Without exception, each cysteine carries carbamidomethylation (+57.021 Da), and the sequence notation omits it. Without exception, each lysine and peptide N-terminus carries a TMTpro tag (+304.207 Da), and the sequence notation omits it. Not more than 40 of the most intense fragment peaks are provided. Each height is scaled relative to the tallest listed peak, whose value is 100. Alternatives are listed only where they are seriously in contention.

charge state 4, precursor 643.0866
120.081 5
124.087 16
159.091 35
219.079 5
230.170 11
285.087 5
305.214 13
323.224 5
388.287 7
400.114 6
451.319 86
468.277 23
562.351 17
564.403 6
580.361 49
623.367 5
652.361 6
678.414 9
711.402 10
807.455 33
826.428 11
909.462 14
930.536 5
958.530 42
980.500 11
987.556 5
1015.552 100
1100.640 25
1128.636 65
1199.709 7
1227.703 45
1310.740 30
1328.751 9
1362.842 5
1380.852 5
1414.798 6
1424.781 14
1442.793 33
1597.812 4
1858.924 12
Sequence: YPIEHGIITNWDDMEK
Assignment confidence: very high, 99%
Not ruled out: nothing close
Monoisotopic mass: 2568.3180 Da
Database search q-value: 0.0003
Observed mass: 2568.317 Da
Peak identities: W immonium (159.091), cleaved tag (305.214), y1 (451.319), b1 (468.277), y2-H2O (562.351), y2 (580.361), b3 (678.414), y3 (711.402), b4 (807.455), y4 (826.428), a8 (1199.709), b8 (1227.703), b9-H2O (1310.740), b9 (1328.751), a10 (1414.798), b10-H2O (1424.781), b10 (1442.793), b13 (1858.924)
Likely also present: EAFQEALAAAGDK (3+, m/z 643.69): y3 (623.367), b3 (652.361), b5 (909.462), b6 (980.500)

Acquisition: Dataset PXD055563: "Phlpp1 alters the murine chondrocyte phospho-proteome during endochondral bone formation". The sample material stems from Mus musculus. Sample details: material: chondrocytes; extract: total protein (unenriched); fraction: 02. Proteolysis: trypsin. Recorded on Orbitrap Fusion Lumos.